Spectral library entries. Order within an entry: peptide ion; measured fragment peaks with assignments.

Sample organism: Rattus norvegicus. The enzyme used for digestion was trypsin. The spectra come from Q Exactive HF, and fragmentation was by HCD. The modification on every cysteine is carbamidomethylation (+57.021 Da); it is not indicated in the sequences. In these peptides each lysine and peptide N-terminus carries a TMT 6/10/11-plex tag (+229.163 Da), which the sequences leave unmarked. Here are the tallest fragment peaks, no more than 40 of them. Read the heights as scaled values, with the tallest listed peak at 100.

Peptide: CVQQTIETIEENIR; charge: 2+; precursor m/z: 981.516
109.054 27
109.109 26
138.055 26
175.119 34 y1
204.087 24
230.170 52 intact tag
339.167 100
376.276 27
390.201 50 b1
402.246 21 y3
424.256 20
452.252 93
473.258 44
489.271 32 b2
531.288 28 y4
565.336 44
617.329 29 b3
653.385 19
717.381 18
745.389 25 b4
816.451 20
825.447 19
846.433 19 b5
874.465 18 y7
949.531 16
959.513 31 b6
960.002 18
972.511 19 parent-H2O(2+)
973.009 41 parent-NH3(2+)
1088.561 21 b7
1197.588 18
1217.640 22 y10
1298.644 39
1345.685 17 y11
1397.705 18
1473.760 18 y12
1474.768 21 y12 iso1
1572.824 17 y13
1804.919 19
1805.902 24
Probability: 99%